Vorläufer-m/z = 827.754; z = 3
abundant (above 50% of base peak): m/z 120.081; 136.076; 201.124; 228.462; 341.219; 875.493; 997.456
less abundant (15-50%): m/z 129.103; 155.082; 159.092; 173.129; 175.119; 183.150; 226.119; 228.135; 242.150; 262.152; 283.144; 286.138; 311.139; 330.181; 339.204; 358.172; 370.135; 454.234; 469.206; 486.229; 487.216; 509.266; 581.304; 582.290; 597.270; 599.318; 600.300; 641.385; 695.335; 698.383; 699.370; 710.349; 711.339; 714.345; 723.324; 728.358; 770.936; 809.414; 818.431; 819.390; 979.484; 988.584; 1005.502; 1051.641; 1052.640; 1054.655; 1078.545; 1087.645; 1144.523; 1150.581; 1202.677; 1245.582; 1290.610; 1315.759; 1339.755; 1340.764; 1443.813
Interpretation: IGDWLQERYEIVGNLGEGTFGK
Chance of being right: 90%
PTMs: none
Chemical formula: C112H169N29O35
Explained intensity: 20%
Cleavages seen: 7 of 21
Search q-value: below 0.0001
Protein match: Dual specificity protein kinase CLK3 (CLK3, P49761)
Location: 148-169
Protein's organism: Homo sapiens
Fragment annotation:
F immonium 120.081
y1-18 129.103
Y immonium 136.076
W immonium 159.092
b3 286.138
y5 509.266
y7 695.335
y10 979.484
y18^2+ 1005.502
y11 1078.545
b9-17 1144.523
b10 1290.610

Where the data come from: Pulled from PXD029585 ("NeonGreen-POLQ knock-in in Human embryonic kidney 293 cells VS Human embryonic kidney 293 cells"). The sample was obtained from Homo sapiens. Pull-down of endogenously NeonGreen-tagged DNA polymerase theta (Polθ) from nuclear extracts of HEK-293T knock-in cells to identify its binding partners, compared with the same beads incubated in extracts of untagged parental HEK cells. The study addresses how Polθ repairs DNA double-strand breaks in mitosis and interacts with homologous recombination proteins; three independent experiments were analysed. Sample conditions: strain: HEK-293T; material: nuclear extract; extract: mNeonGreen-Trap immunoprecipitation. Proteins were cut into peptides with trypsin. These are HCD spectra acquired on Orbitrap Exploris 480.